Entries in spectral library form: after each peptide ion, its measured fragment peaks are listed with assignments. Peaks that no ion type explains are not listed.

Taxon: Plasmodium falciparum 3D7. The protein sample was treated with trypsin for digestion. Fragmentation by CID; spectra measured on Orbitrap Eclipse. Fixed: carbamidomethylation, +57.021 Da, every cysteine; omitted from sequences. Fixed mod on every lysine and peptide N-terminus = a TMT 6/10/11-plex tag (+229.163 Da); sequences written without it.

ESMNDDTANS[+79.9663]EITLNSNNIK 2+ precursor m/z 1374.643
804.4788	241	y5
806.3561	857	b5
918.5219	479	y6
921.3834	999	b6
1022.4313	143	b7
1031.6064	252	y7
1093.4691	223	b8
1132.6544	556	y8
1207.5127	287	b9
1245.7388	201	y9
1276.5339	218	b10-H3PO4
1405.5774	181	b11-H3PO4
1443.8055	161	y11-H3PO4
1444.8071	268	y11-H3PO4 isotope
1518.6619	190	b12-H3PO4
1519.6646	250	b12-H3PO4 isotope
1557.8478	153	y12-H3PO4
1558.8490	232	y12-H3PO4 isotope
1616.6377	157	b12
1617.6417	192	b12 isotope
1729.9323	301	y14-H3PO4
1844.9592	170	y15-H3PO4
1942.9443	159	y15
1943.9430	305	y15 isotope
Reliability: very strong